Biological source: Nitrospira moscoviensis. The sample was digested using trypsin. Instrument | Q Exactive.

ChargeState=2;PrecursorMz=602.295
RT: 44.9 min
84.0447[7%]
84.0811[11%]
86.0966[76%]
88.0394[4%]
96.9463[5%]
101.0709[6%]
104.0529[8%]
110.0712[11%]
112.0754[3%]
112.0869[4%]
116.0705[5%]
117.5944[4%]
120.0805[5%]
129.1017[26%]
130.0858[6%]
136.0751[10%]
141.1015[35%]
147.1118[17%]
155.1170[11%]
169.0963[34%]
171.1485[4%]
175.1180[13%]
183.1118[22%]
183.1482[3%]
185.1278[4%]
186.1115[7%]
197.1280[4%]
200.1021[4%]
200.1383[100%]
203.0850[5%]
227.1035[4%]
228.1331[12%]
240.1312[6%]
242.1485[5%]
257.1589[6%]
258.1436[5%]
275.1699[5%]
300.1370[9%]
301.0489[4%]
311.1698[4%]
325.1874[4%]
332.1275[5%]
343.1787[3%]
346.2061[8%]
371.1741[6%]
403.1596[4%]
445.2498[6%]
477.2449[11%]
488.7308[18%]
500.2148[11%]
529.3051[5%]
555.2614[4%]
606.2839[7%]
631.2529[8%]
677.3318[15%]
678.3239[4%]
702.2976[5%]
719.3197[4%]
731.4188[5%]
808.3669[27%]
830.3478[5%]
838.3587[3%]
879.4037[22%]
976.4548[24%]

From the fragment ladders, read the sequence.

For precursor m/z 602.295 and charge 2+: neutral mass 1202.575 Da.

y series, read from the C-terminus, starting from water plus a proton (19.018):
y1 147.1118: +128.0940 = K
y2 275.1699: +128.0581 = Q
y3 346.2061: +71.0362 = A
y4 477.2449: +131.0388 = M
y5 606.2839: +129.0390 = E
y6 677.3318: +71.0479 = A
y7 808.3669: +131.0351 = M
y8 879.4037: +71.0368 = A
y9 976.4548: +97.0511 = P
How far from the last y ion to MH+? 227.13 = perhaps A + R, or L/I + N, or Q + V (order unknown)

b-ion ladder, read starting at the N-terminus, from a single proton (1.007):
b2 228.1331: +227.1258 = perhaps A + R, or L/I + N, or Q + V (order unknown)
b3 325.1874: +97.0543 = P

That gives <227.1258>PAMAEMAQK; these steps do not settle the rest.

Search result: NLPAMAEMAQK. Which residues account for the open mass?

NL accounts for the 227.1258 gap (calc. 227.127).
Calculated mass 1202.579 Da; observed 1202.575 Da.

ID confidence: high, 99%
Marked peaks:
147.1118: y1
275.1699: y2
346.2061: y3
477.2449: y4
606.2839: y5
677.3318: y6
808.3669: y7
879.4037: y8
976.4548: y9
488.7308: y9++
228.1331: b2
325.1874: b3
129.1017: y1-H2O
130.0858: y1-NH3
257.1589: y2-H2O
258.1436: y2-NH3
200.1383: a2
141.1015: internal PA-CO
169.0963: internal PA
200.1021: internal AQ
203.0850: internal AM
300.1370: internal PAM
332.1275: internal MAE
371.1741: internal PAMA
403.1596: internal AMAE
500.2148: internal PAMAE
631.2529: internal PAMAEM
84.0447: immonium E-H2O
84.0811: immonium K-NH3
86.0966: immonium L/I
101.0709: immonium Q
104.0529: immonium M